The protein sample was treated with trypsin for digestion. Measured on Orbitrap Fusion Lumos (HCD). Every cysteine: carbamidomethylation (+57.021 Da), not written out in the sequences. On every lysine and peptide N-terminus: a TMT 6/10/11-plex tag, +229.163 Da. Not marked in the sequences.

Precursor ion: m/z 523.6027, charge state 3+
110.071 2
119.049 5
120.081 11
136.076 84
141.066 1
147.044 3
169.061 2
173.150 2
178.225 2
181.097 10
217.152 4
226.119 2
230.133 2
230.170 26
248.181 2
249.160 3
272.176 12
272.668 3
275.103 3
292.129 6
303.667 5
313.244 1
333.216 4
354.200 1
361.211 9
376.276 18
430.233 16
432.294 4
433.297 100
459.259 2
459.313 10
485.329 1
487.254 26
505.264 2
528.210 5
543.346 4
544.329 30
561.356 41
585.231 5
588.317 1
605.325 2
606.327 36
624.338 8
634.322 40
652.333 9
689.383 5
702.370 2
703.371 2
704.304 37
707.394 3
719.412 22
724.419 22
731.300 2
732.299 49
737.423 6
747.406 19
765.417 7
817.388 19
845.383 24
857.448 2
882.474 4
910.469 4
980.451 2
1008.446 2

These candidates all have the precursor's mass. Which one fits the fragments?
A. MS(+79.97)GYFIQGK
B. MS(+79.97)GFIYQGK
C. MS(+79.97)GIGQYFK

MS(+79.97)GFIYQGK, listed as B. Count of matched b and y ions: 8 for A, 11 for B and 4 for C.

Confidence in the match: 0.99
Labelled peaks: immonium F at 120.081; immonium Y at 136.076; y(2) 2+ at 217.152; cleaved tag at 230.170; y(3)-NH3 2+ at 272.668; internal YQ at 292.129; a(1) at 333.216; y(4)-NH3 2+ at 354.200; b(1) at 361.211; y(1) at 376.276; b(2)-H3PO4 at 430.233; y(2) at 433.297; b(3)-H3PO4 at 487.254; b(2) at 528.210; y(3)-H2O at 543.346; y(3)-NH3 at 544.329; y(3) at 561.356; b(3) at 585.231; b(4)-H3PO4 at 634.322; a(4) at 704.304; y(4)-NH3 at 707.394; y(4) at 724.419; b(4) at 732.299; b(5)-H3PO4 at 747.406; a(5) at 817.388; b(5) at 845.383; b(6)-H3PO4 at 910.469; a(6) at 980.451; b(6) at 1008.446